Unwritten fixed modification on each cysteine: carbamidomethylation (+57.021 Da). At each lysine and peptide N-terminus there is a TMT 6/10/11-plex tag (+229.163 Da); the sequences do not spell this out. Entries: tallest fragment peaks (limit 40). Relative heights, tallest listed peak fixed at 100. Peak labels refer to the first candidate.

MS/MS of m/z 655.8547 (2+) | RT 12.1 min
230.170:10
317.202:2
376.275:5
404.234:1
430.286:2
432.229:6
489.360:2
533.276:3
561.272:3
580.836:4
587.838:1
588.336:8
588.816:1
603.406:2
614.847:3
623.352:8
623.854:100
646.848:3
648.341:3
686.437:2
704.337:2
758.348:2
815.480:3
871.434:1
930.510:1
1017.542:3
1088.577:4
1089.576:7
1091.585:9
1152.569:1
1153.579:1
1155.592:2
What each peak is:
230.170: tag ion
317.202: b1
376.275: y1
404.234: a2
432.229: b2
489.360: y2
533.276: a3
561.272: b3
603.406: y3
623.854: parent-CH4SO(2+)
646.848: parent-H2O(2+)
686.437: y4-CH4SO
758.348: b5-CH4SO
815.480: y5-CH4SO
871.434: b6-CH4SO
930.510: y6-CH4SO
Call: SDEM[+15.9949]NLK
Reliability: fairly confident
Other candidates: -
Mods: oxidation on M4 | Molecular formula: C49[13C]8H97N11[15N]2O19S | Monoisotopic mass: 1309.6953 Da | Mass error: -0.4 ppm | Cleavages seen: 6 of 6 | Measured neutral mass: 1309.695 Da | Residues the ladder does not order: none

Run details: Origin (species): Gallus gallus. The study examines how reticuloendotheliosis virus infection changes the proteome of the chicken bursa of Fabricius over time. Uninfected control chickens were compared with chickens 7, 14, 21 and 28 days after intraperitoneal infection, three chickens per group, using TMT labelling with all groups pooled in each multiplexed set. Sample conditions: strain: specific-pathogen-free chicken; material: bursa of Fabricius; fraction: 5. Cleaved with trypsin. Fragmentation: HCD; instrument: Q Exactive Plus.